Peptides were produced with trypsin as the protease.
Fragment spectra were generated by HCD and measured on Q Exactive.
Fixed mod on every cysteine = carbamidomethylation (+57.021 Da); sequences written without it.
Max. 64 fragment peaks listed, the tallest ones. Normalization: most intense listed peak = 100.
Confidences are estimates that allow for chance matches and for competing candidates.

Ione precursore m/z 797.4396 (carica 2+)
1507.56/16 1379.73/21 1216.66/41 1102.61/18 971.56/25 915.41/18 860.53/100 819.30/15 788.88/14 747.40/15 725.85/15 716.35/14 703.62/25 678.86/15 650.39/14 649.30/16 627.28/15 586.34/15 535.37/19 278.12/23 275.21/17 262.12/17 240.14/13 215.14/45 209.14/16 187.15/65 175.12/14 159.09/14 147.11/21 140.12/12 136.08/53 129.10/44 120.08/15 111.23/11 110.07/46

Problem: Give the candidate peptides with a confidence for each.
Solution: TLYNNQPIDFLKK
ID confidence: 0.99

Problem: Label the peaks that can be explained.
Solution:
imm F: 120.08
y1-H2O: 129.10
imm Y: 136.08
y1: 147.11
a2: 187.15
b2: 215.14
y2: 275.21
internal YN: 278.12
y4: 535.37
y5: 650.39
b6-H2O: 716.35
y7: 860.53
y8-NH3: 971.56
y9: 1102.61
y10: 1216.66
y11: 1379.73

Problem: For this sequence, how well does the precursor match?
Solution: The m/z should be 797.4354 in theory, so the error is +5.3 ppm.

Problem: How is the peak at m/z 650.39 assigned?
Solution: m/z 650.39: y5, the last 5 residues (DFLKK), charge 1+.

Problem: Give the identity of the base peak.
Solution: Ion: y7. m/z: 860.53. Corresponds to the last 7 residues (PIDFLKK), charge 1+.